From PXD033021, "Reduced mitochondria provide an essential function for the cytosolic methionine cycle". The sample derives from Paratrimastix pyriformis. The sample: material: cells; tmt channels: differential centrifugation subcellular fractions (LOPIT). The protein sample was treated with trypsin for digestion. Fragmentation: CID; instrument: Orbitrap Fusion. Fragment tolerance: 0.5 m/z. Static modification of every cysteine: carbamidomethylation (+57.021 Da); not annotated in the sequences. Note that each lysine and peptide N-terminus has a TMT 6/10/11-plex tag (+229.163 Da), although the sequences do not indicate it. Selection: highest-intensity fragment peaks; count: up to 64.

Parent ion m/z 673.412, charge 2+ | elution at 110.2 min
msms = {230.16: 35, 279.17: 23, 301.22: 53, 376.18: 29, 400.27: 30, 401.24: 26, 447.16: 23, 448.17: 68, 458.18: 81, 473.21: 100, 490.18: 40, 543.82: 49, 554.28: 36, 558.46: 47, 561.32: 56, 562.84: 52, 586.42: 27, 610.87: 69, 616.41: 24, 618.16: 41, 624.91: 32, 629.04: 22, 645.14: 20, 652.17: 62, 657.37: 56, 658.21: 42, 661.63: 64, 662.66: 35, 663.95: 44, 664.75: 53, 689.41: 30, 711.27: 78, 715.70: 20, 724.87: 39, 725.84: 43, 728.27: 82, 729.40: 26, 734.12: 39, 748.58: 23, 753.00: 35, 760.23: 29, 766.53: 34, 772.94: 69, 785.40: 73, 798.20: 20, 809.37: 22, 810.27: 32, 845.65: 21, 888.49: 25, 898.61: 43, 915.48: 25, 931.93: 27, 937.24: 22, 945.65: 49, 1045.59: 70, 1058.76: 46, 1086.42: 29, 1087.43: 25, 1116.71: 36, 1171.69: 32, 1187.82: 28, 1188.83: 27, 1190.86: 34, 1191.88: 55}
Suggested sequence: AFLGAAQGIIR
Est. probability: 99%
Monoisotopic mass: 1344.8081 Da | Backbone bonds with an ion: 10 of 10 | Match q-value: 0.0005 | Protein: rRNA metabolism protein (PAPYR_4666, A0ABQ8UPC4) | Neutral mass: 1344.809 Da | Residues whose order the peaks leave open: none
Identified fragments:
458.18: y4
586.42: y5
657.37: y6
728.27: y7
785.40: y8
898.61: y9
1045.59: y10
301.22: b1
448.17: b2
561.32: b3
618.16: b4
689.41: b5
760.23: b6
888.49: b7
945.65: b8
1058.76: b9
1171.69: b10
664.75: precursor-H2O(2+)
729.40: y7 M+1